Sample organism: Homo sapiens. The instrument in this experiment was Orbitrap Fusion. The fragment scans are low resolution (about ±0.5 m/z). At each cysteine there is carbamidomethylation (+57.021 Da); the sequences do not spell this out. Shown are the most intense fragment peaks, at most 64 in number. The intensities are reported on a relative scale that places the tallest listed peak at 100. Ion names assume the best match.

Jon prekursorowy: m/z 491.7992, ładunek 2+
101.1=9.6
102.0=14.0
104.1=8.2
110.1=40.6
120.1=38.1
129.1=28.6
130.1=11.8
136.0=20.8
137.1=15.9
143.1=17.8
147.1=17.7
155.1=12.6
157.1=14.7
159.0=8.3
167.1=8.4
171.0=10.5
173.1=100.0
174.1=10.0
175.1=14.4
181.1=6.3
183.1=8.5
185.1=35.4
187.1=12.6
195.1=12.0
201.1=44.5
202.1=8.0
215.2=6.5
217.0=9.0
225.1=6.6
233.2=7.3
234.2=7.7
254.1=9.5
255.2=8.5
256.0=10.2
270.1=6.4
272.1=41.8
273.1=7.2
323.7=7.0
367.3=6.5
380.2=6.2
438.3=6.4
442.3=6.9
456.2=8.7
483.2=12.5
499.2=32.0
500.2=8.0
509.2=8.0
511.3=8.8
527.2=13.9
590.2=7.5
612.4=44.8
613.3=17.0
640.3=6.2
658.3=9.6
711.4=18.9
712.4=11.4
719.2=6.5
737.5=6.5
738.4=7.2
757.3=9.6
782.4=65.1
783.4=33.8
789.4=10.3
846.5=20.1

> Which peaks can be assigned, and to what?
{"167.1": "y1-H2O+", "173.1": "a2+", "183.1": "b2-H2O+", "185.1": "y1+", "201.1": "b2+", "254.1": "b3-H2O+ or y2-H2O+", "272.1": "y2+ or b3+", "367.3": "y3-H2O+", "442.3": "y4+", "499.2": "y5+", "500.2": "y5+ isotope", "612.4": "y6+", "613.3": "y6+ isotope", "711.4": "y7+ or b8+", "782.4": "y8+", "783.4": "y8+ isotope"}

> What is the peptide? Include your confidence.
1) TVAVIGGISR(+10) (0.99)

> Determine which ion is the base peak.
At m/z 173.1 the ion is a2+, which denotes the first 2 residues (TV), charge 1+, minus CO.

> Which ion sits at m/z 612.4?
You are looking at y6+ at m/z 612.4, which corresponds to the last 6 residues (IGGISR), charge 1+.

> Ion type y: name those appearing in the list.
y1, y4, y5, y6 and y8.